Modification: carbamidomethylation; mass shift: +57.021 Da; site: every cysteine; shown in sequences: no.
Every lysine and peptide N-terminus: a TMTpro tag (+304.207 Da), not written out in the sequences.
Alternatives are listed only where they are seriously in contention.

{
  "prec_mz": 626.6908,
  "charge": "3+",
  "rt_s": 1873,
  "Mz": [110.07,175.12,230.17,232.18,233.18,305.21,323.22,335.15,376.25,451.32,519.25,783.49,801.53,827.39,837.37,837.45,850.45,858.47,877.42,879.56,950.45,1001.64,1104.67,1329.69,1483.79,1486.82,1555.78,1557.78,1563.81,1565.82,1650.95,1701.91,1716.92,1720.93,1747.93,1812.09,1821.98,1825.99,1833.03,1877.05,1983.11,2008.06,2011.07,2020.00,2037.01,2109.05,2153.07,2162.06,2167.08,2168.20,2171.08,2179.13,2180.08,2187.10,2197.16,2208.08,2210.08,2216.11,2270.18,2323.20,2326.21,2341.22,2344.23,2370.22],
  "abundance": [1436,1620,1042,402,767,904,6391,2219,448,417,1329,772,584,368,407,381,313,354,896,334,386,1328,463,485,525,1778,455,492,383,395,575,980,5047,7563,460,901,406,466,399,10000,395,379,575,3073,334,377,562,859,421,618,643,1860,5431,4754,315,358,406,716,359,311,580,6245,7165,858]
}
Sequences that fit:
1. SPSEGDVTPPKR | probable
Modifications: only the fixed ones
Chemical formula: C69[13C]14H138N18[15N]4O26
Theoretical neutral mass: 1877.0504 Da
Backbone bonds with an ion: 4 of 11
Observed mass: 1877.051 Da
Peaks accounted for:
ion	m/z
y1	175.12
whole tag	305.21
y4	801.53
b6	877.42
y6	1001.64
y11	1486.82

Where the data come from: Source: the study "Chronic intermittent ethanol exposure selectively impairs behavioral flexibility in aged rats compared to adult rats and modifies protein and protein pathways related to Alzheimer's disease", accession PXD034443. Sample from Rattus norvegicus. Sample details: material: hippocampus; time: aged (70 weeks old at start); tmt mix: ethanol gavage and water gavage rats; fraction: 21. The digesting enzyme was trypsin. What were the spectra measured on? Q Exactive HF.